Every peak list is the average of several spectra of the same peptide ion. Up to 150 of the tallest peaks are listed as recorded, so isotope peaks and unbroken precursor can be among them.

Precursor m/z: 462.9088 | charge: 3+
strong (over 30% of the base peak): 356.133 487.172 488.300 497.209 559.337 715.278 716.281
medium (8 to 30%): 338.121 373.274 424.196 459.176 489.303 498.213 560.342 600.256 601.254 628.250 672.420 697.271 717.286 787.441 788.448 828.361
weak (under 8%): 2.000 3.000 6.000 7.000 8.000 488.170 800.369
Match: SMHMLDIADLIK
Probability correct: 99%
PTMs: none
Formula: C60H103N15O18S2
Calculated monoisotopic mass: 1385.7047 Da
Intensity explained: 97%
Bond coverage: 7 of 11
Residues the ladder does not order: S1-H3, L10-K12
Peak annotations: 338.121 b3-H2O+ | 356.133 b3+ | 373.274 y3+ | 459.176 a4+ | 487.172 b4+ | 488.170 b4+ isotope | 488.300 y4+ | 489.303 y4+ isotope | 497.209 int. HMLD | 498.213 int. HMLD isotope | 559.337 y5+ | 560.342 y5+ isotope | 600.256 b5+ | 601.254 b5+ isotope | 672.420 y6+ | 697.271 b6-H2O+ | 715.278 b6+ | 716.281 b6+ isotope | 717.286 b6+ 2nd isotope | 787.441 y7+ | 788.448 y7+ isotope | 800.369 a7+ | 828.361 b7+

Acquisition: The sample originates from Zea mays. The peptide ions were fragmented by CID.